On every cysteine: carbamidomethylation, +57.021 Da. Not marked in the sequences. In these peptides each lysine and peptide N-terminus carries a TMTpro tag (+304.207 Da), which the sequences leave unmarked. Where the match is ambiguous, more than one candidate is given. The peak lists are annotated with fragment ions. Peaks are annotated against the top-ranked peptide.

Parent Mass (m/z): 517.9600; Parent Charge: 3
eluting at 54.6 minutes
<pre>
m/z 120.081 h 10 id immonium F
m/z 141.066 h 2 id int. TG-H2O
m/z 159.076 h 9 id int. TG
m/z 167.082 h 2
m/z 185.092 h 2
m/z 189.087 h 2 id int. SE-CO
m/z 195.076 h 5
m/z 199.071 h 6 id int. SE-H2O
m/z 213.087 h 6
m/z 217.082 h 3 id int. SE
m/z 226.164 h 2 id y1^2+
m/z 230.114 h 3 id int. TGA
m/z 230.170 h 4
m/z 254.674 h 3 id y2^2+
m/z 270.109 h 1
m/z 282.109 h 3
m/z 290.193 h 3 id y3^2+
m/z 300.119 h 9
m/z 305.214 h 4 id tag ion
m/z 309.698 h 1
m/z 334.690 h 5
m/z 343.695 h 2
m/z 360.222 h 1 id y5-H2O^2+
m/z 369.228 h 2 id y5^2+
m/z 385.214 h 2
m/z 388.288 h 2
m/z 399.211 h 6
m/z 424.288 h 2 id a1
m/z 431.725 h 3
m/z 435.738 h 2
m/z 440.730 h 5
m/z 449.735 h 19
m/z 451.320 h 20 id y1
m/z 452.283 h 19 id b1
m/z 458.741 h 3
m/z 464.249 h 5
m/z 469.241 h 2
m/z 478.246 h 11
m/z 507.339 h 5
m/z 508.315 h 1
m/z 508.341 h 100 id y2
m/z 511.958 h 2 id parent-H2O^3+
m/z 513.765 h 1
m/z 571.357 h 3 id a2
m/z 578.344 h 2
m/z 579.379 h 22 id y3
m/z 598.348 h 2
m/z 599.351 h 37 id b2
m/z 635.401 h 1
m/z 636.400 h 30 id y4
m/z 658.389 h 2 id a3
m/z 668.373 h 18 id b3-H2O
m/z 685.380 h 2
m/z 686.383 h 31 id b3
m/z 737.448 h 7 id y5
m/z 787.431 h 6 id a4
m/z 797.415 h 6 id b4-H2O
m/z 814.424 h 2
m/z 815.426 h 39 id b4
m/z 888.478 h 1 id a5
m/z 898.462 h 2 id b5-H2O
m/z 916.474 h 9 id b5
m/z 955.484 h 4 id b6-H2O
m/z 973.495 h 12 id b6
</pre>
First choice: FFSETGAGK - confident, 99%
PTMs: only the fixed ones | Molecular formula: C59[13C]14H112N12[15N]4O20 | Calculated mass: 1550.8590 Da | Backbone bonds with an ion: 8 of 8 | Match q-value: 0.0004 | Measured neutral mass: 1550.858 Da

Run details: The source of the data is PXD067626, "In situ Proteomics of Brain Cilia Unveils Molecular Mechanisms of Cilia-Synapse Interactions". The sample was prepared from Mus musculus. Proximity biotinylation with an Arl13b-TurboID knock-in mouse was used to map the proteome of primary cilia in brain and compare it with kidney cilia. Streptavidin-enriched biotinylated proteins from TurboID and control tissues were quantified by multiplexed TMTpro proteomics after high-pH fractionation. Conditions of this sample: extract: streptavidin-enriched biotinylated proteins; fraction: fraction 9. Proteins were cut into peptides with trypsin. The fragments were produced by HCD.